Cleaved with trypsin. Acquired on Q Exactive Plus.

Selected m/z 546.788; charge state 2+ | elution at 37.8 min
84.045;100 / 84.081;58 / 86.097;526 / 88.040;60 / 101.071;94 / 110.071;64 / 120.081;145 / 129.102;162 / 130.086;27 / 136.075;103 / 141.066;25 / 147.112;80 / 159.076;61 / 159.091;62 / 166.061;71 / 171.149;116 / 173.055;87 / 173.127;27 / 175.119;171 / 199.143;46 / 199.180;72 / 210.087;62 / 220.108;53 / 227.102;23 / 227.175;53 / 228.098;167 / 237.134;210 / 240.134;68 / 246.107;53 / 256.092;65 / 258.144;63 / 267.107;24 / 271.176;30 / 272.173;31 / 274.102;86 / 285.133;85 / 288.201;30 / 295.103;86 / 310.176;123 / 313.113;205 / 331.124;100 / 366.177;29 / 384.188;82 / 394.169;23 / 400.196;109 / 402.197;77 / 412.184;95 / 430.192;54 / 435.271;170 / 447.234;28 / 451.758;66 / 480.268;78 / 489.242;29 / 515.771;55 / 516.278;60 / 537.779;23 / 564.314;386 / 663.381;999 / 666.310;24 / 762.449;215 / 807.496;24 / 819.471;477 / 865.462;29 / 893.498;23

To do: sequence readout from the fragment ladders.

The neutral mass calculated from the precursor m/z 546.788 and charge 2+ is 1091.561 Da.

Stepping through the y ions from the C-terminus, beginning from water plus a proton (19.018):
y1 175.119: +156.101 = R
y2 288.201: +113.082 = L/I
y3 435.271: +147.070 = F
y4 564.314: +129.043 = E
y5 663.381: +99.067 = V
y6 762.449: +99.068 = V
y7 819.471: +57.022 = G
From the end of the y ladder to the whole peptide (MH+): 273.10 = a gap, perhaps C(+57.02) + L/I, or S + W

b ions, from the N-terminus, starting at a proton (1.007):
b2 173.055: +172.048 = a gap, perhaps D + G
b3 274.102: +101.047 = T
b4 331.124: +57.022 = G
b5 430.192: +99.068 = V

Partial sequence: [172.048]TGVVEFLR. I and L are not distinguished.

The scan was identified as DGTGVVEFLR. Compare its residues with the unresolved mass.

The gap of 172.048 is DG, calculated 172.048.
Whole peptide: calculated 1091.561 Da, measured 1091.561.

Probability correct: 0.99
What each peak is: 663.381 [y(5)] | 86.097 [immonium L/I] | 819.471 [y(7)] | 564.314 [y(4)] | 762.449 [y(6)] | 313.113 [b(4)-H2O] | 175.119 [y(1)] | 435.271 [y(3)] | 120.081 [immonium F] | 171.149 [internal VV-CO] | 84.045 [immonium E-H2O] | 331.124 [b(4)] | 412.184 [b(5)-H2O] | 173.055 [b(2)] | 274.102 [b(3)] | 480.268 [y(9)-H2O(2+)] | 402.197 [a(5)] | 240.134 [internal TGV-H2O] | 451.758 [y(8)-H2O(2+)] | 256.092 [b(3)-H2O] | 258.144 [internal TGV] | 159.076 [internal GT] | 88.040 [a(1)] | 430.192 [b(5)] | 246.107 [a(3)] | 199.143 [internal VV] | 288.201 [y(2)] | 271.176 [y(2)-NH3] | 141.066 [internal GT-H2O] | 537.779 [prec-H2O(2+)]